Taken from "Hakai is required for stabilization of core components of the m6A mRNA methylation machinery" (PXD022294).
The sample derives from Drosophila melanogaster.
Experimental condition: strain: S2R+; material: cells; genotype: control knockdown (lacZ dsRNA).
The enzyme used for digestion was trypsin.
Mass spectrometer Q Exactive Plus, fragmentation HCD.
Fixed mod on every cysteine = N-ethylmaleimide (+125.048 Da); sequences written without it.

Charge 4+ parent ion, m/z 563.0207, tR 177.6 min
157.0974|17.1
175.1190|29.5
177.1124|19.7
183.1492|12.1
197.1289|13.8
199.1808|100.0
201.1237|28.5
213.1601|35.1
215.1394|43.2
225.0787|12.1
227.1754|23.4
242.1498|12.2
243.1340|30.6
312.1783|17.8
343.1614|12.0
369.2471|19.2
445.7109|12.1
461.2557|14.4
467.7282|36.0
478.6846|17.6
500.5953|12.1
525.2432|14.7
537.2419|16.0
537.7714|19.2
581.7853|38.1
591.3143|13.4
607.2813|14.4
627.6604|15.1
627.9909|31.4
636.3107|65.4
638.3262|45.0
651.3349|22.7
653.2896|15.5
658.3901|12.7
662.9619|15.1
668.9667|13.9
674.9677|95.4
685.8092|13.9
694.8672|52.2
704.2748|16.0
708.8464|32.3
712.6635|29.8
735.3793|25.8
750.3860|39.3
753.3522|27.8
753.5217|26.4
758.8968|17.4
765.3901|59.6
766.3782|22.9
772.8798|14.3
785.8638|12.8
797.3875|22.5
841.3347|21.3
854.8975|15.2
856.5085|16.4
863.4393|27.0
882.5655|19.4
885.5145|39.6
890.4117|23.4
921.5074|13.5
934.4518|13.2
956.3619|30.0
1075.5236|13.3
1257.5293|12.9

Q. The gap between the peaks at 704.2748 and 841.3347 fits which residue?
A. Delta = 137.0599; match: histidine (H) (residue mass 137.0589).

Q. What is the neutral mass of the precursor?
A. 2248.054 Da, obtained as 4 × (m/z − 1.00728).

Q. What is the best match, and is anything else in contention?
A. IIGEEHSLLSTLDHCCTK (prob. 99%)

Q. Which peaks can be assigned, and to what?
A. a2 = 199.1808, y16^3+ = 674.9677, y6 = 956.3619, y17^3+ = 712.6635, b2 = 227.1754, b7 = 766.3782, y5 = 841.3347, y6^2+ = 478.6846, y4 = 704.2748, y10^2+ = 685.8092, y9 = 1257.5293, y12^2+ = 785.8638